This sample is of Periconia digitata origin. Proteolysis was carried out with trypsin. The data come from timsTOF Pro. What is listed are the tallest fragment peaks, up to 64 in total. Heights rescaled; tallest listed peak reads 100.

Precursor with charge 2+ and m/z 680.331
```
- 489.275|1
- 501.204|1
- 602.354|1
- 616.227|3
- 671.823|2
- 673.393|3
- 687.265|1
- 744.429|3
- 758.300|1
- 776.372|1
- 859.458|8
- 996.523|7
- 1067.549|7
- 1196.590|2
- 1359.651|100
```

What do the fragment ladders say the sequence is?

The precursor has m/z 680.331 and charge 2+, which gives a neutral mass of 1358.647 Da.

Start at 19.018 (water plus a proton) and follow the y series from the C-terminus:
y 489.275: +470.257 = an unassigned stretch
y 602.354: +113.079 = L/I
y 673.393: +71.039 = A
y 744.429: +71.036 = A
y 859.458: +115.029 = D
y 996.523: +137.065 = H
y 1067.549: +71.026 = A
y 1196.590: +129.041 = E
Step from the last y ion to MH+: 163.06 = Y

The b series is read from the N-terminus and starts from a proton (1.007):
b 501.204: +500.197 = an unassigned stretch
b 616.227: +115.023 = D
b 687.265: +71.038 = A
b 758.300: +71.035 = A

Together the steps give YEAHDAAL<470.257>, with each open stretch written as its mass. Each L may be isoleucine.

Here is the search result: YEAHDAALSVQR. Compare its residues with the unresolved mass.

Gap 470.257 -> SVQR (470.260)
The peptide's calculated mass is 1358.658 Da.

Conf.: 0.99
Peak labels: 489.275 = y_4 | 501.204 = b_4 | 602.354 = y_5 | 616.227 = b_5 | 671.823 = precursor-NH3²⁺ | 673.393 = y_6 | 687.265 = b_6 | 744.429 = y_7 | 758.300 = b_7 | 859.458 = y_8 | 996.523 = y_9 | 1067.549 = y_10 | 1196.590 = y_11 | 1359.651 = precursor